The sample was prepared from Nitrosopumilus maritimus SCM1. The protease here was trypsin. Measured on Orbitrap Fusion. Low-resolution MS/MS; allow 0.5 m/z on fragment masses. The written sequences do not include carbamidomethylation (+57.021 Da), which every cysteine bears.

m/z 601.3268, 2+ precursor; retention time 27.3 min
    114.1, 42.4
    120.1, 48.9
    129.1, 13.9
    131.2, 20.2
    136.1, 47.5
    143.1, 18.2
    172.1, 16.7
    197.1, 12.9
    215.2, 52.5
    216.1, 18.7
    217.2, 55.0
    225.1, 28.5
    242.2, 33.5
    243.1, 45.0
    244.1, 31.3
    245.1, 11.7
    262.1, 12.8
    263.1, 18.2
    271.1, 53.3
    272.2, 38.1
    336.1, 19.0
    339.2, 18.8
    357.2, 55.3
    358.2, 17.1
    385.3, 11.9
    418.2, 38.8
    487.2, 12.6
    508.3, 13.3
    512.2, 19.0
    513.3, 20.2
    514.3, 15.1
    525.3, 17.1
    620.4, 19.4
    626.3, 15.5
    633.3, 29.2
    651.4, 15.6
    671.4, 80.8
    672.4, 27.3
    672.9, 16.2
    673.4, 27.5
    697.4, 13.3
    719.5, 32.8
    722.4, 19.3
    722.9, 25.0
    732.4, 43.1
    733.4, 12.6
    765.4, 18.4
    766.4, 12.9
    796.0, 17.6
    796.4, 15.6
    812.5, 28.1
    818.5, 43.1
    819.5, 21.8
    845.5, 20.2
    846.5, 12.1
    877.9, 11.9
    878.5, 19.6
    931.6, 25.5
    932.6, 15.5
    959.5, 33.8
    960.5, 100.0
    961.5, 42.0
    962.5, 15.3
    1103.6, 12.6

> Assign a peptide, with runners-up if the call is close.
LQDIVEEISR
Est. probability: 0.99

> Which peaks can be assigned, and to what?
225.1 is b2-NH3, 242.2 is b2, 262.1 is y2, 339.2 is b3-H2O, 357.2 is b3, 358.2 is b3 M+1, 633.3 is y5, 732.4 is y6, 733.4 is y6 M+1, 845.5 is y7, 846.5 is y7 M+1, 960.5 is y8, 961.5 is y8 M+1

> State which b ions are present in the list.
b2 and b3.

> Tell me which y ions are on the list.
y2, y5, y6, y7 and y8.

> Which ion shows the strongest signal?
mz=960.5; ion=y8; description=the last 8 residues (DIVEEISR), charge 1+

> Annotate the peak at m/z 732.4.
The annotation at m/z 732.4 is y6, which stands for the last 6 residues (VEEISR), charge 1+.